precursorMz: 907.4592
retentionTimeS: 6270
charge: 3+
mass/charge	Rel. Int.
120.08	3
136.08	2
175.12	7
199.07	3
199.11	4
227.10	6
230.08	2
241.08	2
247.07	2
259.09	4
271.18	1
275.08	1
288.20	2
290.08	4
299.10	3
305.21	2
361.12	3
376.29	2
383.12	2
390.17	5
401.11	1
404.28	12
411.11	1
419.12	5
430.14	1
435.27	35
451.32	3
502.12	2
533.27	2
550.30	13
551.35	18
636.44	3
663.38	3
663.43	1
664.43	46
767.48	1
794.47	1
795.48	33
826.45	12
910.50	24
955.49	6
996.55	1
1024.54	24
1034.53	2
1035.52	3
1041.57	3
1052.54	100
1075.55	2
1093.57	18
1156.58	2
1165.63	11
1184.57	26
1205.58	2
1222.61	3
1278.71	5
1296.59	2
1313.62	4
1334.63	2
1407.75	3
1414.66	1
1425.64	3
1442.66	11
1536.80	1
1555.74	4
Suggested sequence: (tmtpro)-VFIMDNC(cam)EELIPEYLN(deam)FIR
Posterior probability: 99%
Other candidates: nothing close
Mods: a TMTpro tag on the N-terminus, carbamidomethylation on C7 and deamidation on N16; Molecular formula: C118[13C]7H191N25[15N]2O36S2; Theoretical neutral mass: 2719.3562 Da; Cleavages seen: 18 of 18; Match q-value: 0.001; Precursor neutral mass: 2719.356 Da; Residues the ladder does not order: none
Peak labels:
- 120.08: imm(F)
- 136.08: imm(Y)
- 175.12: y1
- 199.11: int(PE-CO)
- 227.10: int(PE)
- 230.08: int(DN)
- 241.08: int(EE-H2O)
- 247.07: int(MD)
- 259.09: int(EE)
- 271.18: y2-NH3
- 275.08: int(NC(cam))
- 288.20: y2
- 290.08: int(C(cam)E)
- 305.21: whole tag
- 361.12: int(MDN)
- 376.29: a1
- 390.17: int(PEY)
- 401.11: int(C(cam)EE-H2O)
- 404.28: b1
- 419.12: int(C(cam)EE)
- 435.27: y3
- 533.27: y4-NH3
- 550.30: y4
- 551.35: b2
- 636.44: a3
- 663.38: y5
- 664.43: b3
- 767.48: a4
- 795.48: b4
- 826.45: y6
- 910.50: b5
- 955.49: y7
- 996.55: a6
- 1024.54: b6
- 1034.53: y8-H2O
- 1035.52: y8-NH3
- 1052.54: y8
- 1156.58: a7
- 1165.63: y9
- 1184.57: b7
- 1278.71: y10
- 1296.59: b8-NH3
- 1313.62: b8
- 1407.75: y11
- 1414.66: a9
- 1425.64: b9-NH3
- 1442.66: b9
- 1536.80: y12
- 1555.74: b10

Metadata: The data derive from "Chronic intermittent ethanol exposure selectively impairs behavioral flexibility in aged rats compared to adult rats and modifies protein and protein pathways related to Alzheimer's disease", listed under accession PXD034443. Sample organism: Rattus norvegicus. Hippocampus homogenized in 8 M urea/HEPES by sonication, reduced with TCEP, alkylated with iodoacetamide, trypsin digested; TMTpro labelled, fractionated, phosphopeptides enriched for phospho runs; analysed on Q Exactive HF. Experimental condition: material: hippocampus; time: young adult (8 weeks old at start); tmt mix: ethanol gavage and water gavage rats; fraction: 24. Proteolysis was carried out with trypsin. MS used: Q Exactive HF.